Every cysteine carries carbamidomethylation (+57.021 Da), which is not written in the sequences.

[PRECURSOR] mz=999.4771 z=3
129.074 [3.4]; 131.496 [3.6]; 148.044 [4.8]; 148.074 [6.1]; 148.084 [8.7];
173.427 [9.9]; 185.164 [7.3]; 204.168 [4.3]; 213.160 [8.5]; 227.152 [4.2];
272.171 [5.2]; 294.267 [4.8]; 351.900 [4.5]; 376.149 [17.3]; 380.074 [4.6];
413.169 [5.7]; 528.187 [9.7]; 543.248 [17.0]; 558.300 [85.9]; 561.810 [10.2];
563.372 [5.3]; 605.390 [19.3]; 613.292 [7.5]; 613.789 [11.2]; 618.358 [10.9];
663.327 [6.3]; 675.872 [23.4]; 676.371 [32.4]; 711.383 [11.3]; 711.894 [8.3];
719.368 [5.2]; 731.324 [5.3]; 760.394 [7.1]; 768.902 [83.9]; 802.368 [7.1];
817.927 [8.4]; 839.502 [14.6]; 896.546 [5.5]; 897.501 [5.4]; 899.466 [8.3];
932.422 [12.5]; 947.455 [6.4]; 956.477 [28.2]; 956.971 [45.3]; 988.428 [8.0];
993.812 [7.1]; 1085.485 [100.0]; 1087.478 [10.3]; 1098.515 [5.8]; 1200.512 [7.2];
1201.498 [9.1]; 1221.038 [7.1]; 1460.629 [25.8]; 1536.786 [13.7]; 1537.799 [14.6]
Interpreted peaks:
1085.49	y10
558.30	y5
768.90	b14++
956.97	b17++ iso1
676.37	b12++ iso1
956.48	b17++
1460.63	y13
675.87	b12++
605.39	b5
376.15	internal-DPY
543.25	y10++
839.50	b7
1537.80	b14 iso1
1536.79	b14
711.38	b13++
618.36	b11++
561.81	b10++
213.16	b2
988.43	y9
185.16	a2
1200.51	y11
760.39	b14-NH3++
993.81	prec-NH3+++
802.37	y7
947.46	b17-H2O++
413.17	internal-PGEE
Top candidate: VLVHRPHGPELDADPYDPGEEDPAQSR [confident]
Modified residues: none
Elemental formula: C129H194N38O45
Calculated monoisotopic mass: 2995.4060 Da
Error: +1.1 ppm
Cleavages seen: 13 of 26
Order not fixed by the main ion series: V1-L2, V3-R5, P6-H7, G8-E10, P15-Y16, G19-E20, E21-D22, P23-R27

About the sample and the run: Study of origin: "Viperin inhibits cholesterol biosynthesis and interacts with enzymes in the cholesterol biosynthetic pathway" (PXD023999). The sample comes from Homo sapiens. The study asks how the antiviral protein viperin affects cholesterol biosynthesis and which proteins it binds. FLAG-tagged viperin or empty vector was expressed in HEK293T cells, and anti-FLAG immunoprecipitates were analysed by label-free proteomics in triplicate to define the viperin interactome. Conditions of this sample: strain: HEK293T; material: cells; genotype: 3x-FLAG-viperin overexpression; treatment: anti-FLAG pull-down; extract: anti-FLAG immunoprecipitation. The enzyme used for digestion was trypsin. Fragmentation: HCD; instrument: Orbitrap Fusion.